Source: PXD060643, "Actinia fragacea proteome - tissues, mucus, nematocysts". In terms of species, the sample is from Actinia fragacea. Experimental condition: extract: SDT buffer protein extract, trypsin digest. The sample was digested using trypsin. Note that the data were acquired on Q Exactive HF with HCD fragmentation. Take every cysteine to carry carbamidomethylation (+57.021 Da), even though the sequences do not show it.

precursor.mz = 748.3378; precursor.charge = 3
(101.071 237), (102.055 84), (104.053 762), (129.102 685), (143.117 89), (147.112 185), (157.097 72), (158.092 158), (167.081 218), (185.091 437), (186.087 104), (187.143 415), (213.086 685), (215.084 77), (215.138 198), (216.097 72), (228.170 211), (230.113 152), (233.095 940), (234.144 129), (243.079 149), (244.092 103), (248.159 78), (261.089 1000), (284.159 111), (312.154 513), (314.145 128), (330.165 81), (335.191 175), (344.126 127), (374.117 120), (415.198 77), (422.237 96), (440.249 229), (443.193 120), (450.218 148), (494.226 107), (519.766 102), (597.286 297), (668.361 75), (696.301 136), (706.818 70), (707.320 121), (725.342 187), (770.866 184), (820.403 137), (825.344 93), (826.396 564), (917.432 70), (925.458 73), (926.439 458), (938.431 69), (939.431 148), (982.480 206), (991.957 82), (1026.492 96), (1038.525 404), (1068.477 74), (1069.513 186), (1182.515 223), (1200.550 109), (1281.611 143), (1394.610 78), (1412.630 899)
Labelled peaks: 147.112 is y1+ +K, 248.159 is y2+ +T, 335.191 is y3+ +S, 450.218 is y4+ +D, 597.286 is y5+ +F, 725.342 is y6+ +Q, 826.396 is y7+ +T, 925.458 is y8+ +V, 982.480 is y9+ +G, 1069.513 is y10+ +S, 1200.550 is y11+ +M, 1412.630 is y13+ +PD, 706.818 is y13++, 770.866 is y14++ +K, 820.403 is y15++ +V, 926.439 is y17++ +PD, 991.957 is y18++ +M, 261.089 is b2+ +EM, 129.102 is y1-H2O+, 1394.610 is y13-H2O+, 917.432 is y17-H2O++, 243.079 is b2-H2O+, 374.117 is b3-H2O+, 102.055 is a1+, 233.095 is a2+, 157.097 is GV internal, 185.091 is PD-CO internal, 213.086 is PD internal, 228.170 is VK internal, 230.113 is TQ internal, 312.154 is PDV internal, 344.126 is MPD internal, 440.249 is PDVK internal, 443.193 is MPDV internal, 101.071 is immonium Q, 104.053 is immonium M, 707.320 is y13++ iso1
Best match: EMMPDVKPDMSGVTQFDSTK, 99%
Modifications: none
Molecular formula: C94H151N23O34S3
Monoisotopic mass: 2241.9956 Da
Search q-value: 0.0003
Precursor neutral mass: 2241.992 Da
Termini: one end was not made by the enzyme